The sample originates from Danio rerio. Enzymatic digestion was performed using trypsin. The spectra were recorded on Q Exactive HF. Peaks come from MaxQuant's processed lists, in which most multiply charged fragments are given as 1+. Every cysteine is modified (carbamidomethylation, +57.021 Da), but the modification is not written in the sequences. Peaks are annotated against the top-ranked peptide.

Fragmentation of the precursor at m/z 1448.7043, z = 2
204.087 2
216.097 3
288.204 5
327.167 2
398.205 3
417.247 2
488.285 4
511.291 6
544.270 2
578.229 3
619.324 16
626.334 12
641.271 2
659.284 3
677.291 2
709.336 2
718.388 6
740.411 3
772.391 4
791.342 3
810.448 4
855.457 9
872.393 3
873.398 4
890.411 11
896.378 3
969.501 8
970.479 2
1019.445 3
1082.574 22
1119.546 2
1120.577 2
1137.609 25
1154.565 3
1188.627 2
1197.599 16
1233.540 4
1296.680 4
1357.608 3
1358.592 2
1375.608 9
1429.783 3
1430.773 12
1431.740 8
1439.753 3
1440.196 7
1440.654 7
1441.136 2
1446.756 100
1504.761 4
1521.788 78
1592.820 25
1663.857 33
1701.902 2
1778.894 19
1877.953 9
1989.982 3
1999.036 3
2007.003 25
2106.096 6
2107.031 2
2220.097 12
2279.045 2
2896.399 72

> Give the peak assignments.
y2 = 288.20, y3 = 417.25, y4 = 488.29, y5 = 619.32, y6 = 718.39, y7 = 855.46, y8 = 969.50, y9 = 1082.57, y10 = 1197.60, y11 = 1296.68, y13 = 1521.79, y14 = 1592.82, y15 = 1663.86, y16 = 1778.89, y17 = 1877.95, y18 = 2007.00, y19 = 2106.10, y20 = 2220.10, b2 = 216.10, b6 = 578.23, b7 = 677.29, b8 = 791.34, b9 = 890.41, b10 = 1019.45, b12 = 1233.54, b14 = 1375.61, y13-17 = 1504.76, y18-17 = 1989.98, b7-18 = 659.28, b9-18 = 872.39, b14-18 = 1357.61, b14-17 = 1358.59, precursor-17^2+ = 1440.20, precursor = 2896.40

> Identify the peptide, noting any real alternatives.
{"SQMSGSVNVEVDAAPQVDLNHVMAEIR": 0.99}

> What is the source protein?
Keratin 15 (krt15, B0UYS0), residues 254 to 280.